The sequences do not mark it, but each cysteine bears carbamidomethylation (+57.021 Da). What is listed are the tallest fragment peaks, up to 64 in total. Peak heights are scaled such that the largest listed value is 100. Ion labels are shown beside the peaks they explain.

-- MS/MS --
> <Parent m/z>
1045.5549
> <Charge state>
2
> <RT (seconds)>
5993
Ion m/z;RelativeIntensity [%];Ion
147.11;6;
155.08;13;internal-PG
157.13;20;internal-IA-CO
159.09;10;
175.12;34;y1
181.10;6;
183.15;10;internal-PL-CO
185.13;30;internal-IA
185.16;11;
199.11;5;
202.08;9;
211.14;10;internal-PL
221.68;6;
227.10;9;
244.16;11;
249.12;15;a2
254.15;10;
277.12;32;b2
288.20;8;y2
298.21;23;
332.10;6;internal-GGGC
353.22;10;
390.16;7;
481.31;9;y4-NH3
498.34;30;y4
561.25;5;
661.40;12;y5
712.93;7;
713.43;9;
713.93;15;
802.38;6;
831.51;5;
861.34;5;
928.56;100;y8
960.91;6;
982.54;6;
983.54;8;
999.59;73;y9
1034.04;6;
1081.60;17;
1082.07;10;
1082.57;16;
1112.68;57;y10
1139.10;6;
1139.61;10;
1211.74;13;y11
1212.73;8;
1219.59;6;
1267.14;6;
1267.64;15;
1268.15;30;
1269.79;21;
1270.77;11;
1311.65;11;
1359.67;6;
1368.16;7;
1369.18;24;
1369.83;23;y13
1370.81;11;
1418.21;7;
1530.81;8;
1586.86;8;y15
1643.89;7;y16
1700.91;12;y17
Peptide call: FELGGGCTGVIAPGLYPLLR (confidence 99%)
Theoretical neutral mass: 2089.1030 Da
Precursor mass error: -3.7 ppm
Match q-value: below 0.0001
Taxon: Nitrospira moscoviensis
Neutral mass: 2089.095 Da
Order taken from the database: F1-E2, G6-C7, T8-G9, P13-L15, P17-L18

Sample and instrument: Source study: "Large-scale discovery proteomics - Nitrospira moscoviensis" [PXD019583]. The sample derives from Nitrospira moscoviensis. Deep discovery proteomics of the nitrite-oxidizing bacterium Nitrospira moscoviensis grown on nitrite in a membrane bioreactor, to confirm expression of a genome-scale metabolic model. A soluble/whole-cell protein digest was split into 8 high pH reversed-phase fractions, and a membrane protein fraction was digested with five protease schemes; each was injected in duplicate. Proteins were proteolysed with trypsin. The instrument was Q Exactive.